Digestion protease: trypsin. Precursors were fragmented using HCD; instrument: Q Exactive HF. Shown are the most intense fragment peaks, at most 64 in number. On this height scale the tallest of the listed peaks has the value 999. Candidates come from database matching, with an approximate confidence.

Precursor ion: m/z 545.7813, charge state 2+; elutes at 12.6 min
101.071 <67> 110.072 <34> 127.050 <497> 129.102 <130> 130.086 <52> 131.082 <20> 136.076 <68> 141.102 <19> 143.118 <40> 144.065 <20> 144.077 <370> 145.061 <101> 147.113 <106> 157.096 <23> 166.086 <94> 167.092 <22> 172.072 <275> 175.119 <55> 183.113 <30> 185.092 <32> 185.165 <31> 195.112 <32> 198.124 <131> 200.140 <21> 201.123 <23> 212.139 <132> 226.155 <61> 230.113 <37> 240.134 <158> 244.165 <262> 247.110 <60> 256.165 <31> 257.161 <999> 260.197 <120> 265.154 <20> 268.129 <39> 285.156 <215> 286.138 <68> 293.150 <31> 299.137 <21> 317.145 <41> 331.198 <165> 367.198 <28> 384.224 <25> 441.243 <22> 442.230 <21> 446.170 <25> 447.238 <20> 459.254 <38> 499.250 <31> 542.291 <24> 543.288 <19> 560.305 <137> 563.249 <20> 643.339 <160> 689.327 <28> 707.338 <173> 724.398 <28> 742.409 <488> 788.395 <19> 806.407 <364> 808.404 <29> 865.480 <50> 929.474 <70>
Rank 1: GNIVM(ox)TQSPK (99%)
Error: -0.7 ppm
Measured neutral mass: 1089.548 Da
Peptide ends: one end was not made by the enzyme
Peaks accounted for: y1 (147.113), y2 (244.165), y3 (331.198), y4 (459.254), y5 (560.305), y6 (707.338), y7 (806.407), b2 (172.072), b3 (285.156), b4 (384.224), y1-H2O (129.102), y1-NH3 (130.086), y2-H2O (226.155), y4-H2O (441.243), y4-NH3 (442.230), y5-H2O (542.291), y6-CH4SO (643.339), y6-H2O (689.327), y7-CH4SO (742.409), y7-H2O (788.395), b3-NH3 (268.129), b4-NH3 (367.198), a2 (144.077), a3 (257.161), internal-SP-CO (157.096), internal-SP (185.092), internal-TQ (230.113), internal-VM(ox) (247.110), internal-TQS-H2O (299.137), internal-TQS (317.145), imm. Q (101.071)